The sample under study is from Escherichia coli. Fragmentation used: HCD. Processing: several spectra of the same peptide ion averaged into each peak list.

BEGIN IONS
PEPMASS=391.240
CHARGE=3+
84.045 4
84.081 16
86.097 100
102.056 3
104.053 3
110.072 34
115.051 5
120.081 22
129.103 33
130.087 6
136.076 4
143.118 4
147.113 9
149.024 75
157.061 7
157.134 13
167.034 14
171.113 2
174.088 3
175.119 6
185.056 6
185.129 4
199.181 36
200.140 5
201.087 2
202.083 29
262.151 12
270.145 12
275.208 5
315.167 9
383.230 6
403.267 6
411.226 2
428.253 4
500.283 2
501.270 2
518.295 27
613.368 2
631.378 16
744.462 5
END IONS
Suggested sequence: SNILIIN(+0.98)GAKK
Estimated confidence: confident, 99%
Formula: C52H94N14O16 | Protein match: NADPH:quinone oxidoreductase MdaB (mdaB, P0AEY5) | Residues: 2-12 | Residues the ladder does not order: S1-N2, G8-A9
Fragment assignments: 147.113 y1 | 275.208 y2 | 403.267 y4 | 518.295 y5 | 631.378 y6 | 744.462 y7 | 202.083 b2 | 315.167 b3 | 428.253 b4 | 129.103 y1-H2O | 130.087 y1-NH3 | 501.270 y5-NH3 | 185.056 b2-NH3 | 411.226 b4-NH3 | 174.088 a2 | 200.140 int AK | 84.081 immonium K-NH3 | 86.097 immonium L/I